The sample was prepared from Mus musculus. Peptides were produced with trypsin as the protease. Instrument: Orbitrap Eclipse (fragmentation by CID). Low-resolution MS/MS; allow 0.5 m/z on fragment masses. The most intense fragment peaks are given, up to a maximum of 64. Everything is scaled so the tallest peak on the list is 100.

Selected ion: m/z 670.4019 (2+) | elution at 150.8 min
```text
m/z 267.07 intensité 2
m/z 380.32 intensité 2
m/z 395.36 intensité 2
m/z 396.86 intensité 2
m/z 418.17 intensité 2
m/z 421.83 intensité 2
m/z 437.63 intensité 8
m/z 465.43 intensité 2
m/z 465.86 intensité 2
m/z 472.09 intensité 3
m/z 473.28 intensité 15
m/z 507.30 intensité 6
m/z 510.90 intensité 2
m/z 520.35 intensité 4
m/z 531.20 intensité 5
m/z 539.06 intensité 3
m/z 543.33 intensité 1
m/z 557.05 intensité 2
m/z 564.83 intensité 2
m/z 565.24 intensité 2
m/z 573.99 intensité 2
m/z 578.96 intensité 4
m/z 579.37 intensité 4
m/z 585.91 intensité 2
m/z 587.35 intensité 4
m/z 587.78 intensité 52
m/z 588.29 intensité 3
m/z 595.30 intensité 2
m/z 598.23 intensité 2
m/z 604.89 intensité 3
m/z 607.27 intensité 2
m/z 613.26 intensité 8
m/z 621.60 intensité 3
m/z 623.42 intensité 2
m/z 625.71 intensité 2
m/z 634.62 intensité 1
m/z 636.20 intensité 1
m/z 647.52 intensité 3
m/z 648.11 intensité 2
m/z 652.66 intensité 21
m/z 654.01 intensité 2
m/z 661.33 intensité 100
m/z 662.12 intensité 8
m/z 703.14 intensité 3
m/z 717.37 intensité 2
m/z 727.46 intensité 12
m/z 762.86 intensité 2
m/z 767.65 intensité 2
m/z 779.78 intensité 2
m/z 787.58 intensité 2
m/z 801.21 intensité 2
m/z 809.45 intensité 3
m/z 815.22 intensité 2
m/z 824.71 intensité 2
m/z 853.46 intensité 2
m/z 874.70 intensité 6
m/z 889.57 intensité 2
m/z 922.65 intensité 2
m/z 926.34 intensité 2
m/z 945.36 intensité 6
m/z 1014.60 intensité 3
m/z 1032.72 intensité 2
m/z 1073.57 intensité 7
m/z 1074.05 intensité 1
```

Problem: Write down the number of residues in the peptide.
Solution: Number of residues: 9.

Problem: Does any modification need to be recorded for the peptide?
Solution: Yes, namely a TMTpro tag on the N-terminus.

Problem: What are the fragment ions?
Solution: y2 +TF at 267.07, y5 +FAQ at 613.26, y7 +PV at 809.45, b2 +[TMTpro]-LL at 531.20, b4 +PV at 727.46, b5 +F at 874.70, b7 +AQ at 1073.57, precursor-H2O²⁺ at 661.33

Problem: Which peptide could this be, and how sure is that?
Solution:
1) [TMTpro]-LLPVFAQTF, probability 0.99